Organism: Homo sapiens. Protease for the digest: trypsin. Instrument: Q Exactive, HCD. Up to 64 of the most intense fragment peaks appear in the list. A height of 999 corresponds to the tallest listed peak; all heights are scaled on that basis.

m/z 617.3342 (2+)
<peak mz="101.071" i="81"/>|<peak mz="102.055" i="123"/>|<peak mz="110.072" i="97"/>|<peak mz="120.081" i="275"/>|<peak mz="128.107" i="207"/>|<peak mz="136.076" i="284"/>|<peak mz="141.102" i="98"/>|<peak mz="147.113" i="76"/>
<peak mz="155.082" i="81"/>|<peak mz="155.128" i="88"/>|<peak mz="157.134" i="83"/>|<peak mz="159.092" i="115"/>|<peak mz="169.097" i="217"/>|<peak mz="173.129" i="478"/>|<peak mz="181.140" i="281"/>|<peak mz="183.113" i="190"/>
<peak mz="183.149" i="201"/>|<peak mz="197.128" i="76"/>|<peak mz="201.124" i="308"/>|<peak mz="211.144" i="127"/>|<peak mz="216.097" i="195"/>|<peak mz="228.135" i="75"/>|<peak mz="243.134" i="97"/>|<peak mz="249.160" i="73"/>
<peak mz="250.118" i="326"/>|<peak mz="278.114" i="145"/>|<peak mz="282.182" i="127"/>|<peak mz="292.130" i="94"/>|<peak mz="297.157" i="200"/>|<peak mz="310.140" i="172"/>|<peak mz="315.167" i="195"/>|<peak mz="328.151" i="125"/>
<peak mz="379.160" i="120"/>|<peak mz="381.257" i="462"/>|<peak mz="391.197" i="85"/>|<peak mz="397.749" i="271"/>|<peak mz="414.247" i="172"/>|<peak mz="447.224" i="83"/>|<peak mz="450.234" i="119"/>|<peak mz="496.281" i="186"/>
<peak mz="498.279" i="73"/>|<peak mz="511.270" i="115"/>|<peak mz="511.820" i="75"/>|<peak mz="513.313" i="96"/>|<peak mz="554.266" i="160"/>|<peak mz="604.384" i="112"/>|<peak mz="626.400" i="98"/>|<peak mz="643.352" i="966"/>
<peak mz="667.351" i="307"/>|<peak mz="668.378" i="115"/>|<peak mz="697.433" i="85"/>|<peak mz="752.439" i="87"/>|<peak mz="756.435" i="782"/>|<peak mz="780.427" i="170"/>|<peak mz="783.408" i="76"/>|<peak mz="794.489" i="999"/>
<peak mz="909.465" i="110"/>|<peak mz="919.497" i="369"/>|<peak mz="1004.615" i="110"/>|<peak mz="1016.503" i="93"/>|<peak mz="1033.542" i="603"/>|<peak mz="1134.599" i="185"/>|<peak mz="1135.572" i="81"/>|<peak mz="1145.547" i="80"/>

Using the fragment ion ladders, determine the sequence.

A precursor at m/z 617.3342 with charge 2+ means a neutral mass of 1232.654 Da.

y ladder as read from the C-terminus, with water plus a proton (19.018) as the base:
y1 181.140: +162.122 = R(+6.02)
y3 381.257: +200.117 = tentatively L/I + S, or T + V, order unknown
y4 496.281: +115.024 = D
y5 643.352: +147.071 = F
y6 756.435: +113.083 = L/I
y7 919.497: +163.062 = Y
y8 1033.542: +114.045 = N
y9 1134.599: +101.057 = T
Subtracting the last y ion from MH+: 99.06 = V

From the N-terminus, the b series, with one proton (1.007) as its origin:
b2 201.124: +200.117 = tentatively L/I + S, or T + V, order unknown
b3 315.167: +114.043 = N

Together the steps give VTNYLFD{200.117}R[Label:13C(6)], with each open stretch written as its mass. Each L may be isoleucine.

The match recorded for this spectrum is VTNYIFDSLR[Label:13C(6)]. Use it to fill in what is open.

200.117 Da is SL, whose residues add up to 200.116.
Total: 1232.650 Da calculated, 1232.654 Da from the precursor.

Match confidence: 99%
What each peak is: 120.081 is F immonium, 136.076 is Y immonium, 173.129 is a2, 181.140 is y1, 183.113 is b2-H2O, 201.124 is b2, 216.097 is int(TN), 250.118 is int(NY-CO), 278.114 is int(NY), 297.157 is b3-H2O, 315.167 is b3, 379.160 is int(TNY), 381.257 is y3, 391.197 is int(NYI), 496.281 is y4, 643.352 is y5, 756.435 is y6, 919.497 is y7, 1033.542 is y8, 1134.599 is y9